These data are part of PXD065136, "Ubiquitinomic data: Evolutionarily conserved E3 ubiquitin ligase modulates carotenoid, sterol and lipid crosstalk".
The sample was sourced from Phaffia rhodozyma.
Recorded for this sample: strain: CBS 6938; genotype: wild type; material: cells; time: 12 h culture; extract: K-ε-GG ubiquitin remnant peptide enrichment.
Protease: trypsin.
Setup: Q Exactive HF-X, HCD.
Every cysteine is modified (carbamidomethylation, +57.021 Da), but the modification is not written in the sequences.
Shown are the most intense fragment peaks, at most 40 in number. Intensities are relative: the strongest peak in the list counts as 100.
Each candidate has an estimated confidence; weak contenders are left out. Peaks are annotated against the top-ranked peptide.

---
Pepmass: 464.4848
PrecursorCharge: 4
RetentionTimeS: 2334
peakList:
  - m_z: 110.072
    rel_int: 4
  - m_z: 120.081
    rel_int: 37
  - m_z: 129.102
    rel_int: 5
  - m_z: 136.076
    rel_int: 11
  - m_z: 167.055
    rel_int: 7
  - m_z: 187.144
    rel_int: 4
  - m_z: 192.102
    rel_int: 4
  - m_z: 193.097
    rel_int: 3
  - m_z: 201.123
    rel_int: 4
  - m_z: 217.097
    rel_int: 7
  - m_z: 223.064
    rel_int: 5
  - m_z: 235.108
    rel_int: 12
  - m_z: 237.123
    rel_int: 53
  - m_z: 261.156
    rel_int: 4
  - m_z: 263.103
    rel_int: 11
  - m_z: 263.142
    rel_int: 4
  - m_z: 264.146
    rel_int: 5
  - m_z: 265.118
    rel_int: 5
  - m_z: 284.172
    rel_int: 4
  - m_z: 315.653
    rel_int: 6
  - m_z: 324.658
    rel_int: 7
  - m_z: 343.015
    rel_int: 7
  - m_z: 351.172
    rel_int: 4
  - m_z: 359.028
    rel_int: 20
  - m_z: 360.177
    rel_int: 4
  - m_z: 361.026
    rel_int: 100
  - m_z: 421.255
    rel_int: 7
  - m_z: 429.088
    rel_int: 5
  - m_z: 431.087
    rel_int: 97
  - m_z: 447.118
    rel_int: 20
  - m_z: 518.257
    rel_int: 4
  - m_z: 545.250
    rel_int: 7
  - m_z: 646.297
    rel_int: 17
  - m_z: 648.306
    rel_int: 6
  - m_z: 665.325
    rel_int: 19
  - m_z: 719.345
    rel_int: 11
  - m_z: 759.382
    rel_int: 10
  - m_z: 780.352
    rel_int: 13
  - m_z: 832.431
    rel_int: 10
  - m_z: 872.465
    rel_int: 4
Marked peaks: a2 at 237.123 | y5 at 646.297 | imm Y at 136.076 | y6 at 759.382 | y4 at 545.250 | internal PPHTNT at 648.306 | b2 at 265.118 | y1-H2O at 129.102 | y2 at 284.172 | y7 at 872.465 | imm H at 110.072
Best match: TYPPHTNTALLTTCHK
Posterior probability: 90%
Other contenders: none
Mods: only the fixed ones; Theoretical neutral mass: 1853.9094 Da; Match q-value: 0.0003; Organism: Phaffia rhodozyma; Neutral mass: 1853.910 Da; Stretches of unproven order: T1-Y2, P3-A9, T13-C14, H15-K16